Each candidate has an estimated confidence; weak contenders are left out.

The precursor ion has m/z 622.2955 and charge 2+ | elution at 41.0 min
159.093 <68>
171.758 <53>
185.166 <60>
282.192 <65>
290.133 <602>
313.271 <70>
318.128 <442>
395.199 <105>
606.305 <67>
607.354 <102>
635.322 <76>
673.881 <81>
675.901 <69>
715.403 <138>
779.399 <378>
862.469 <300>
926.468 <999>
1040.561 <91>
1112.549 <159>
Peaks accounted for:
y3 +TM[Oxidation]K: 395.199
y5 +LV: 607.354
y7 +GD: 779.399
y8 +F: 926.468
y9 +W: 1112.549
b2 +MW: 318.128
y7-CH4SO: 715.403
y8-CH4SO: 862.469
a2: 290.133
immonium W: 159.093
Assignment: MWFGDLVTM[Oxidation]K (very strong, 99%)
PTMs: oxidation on M9
Chemical formula: C57H86N12O15S2
Monoisotopic mass: 1242.5777 Da
Precursor error: -1.0 ppm
Intensity explained: 84%
Bond coverage: 5 of 9
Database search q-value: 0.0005
Protein: Aminopeptidase (pepN, A0A0D8FXE1)
Position in protein: 306-315
Protein's organism: Ferrimicrobium acidiphilum
Precursor neutral mass: 1242.576 Da
Peptide ends: one end was not made by the enzyme
Residues whose order the peaks leave open: G4-D5, L6-V7, T8-K10

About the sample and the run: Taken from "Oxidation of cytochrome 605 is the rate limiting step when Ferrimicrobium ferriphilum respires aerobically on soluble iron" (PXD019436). Sampled organism(s): Ferrimicrobium acidiphilum DSM 19497. Sample details: strain: DSM 19497; material: cells. Proteolysis: trypsin. The instrument was Orbitrap Fusion, and the fragmentation method was HCD.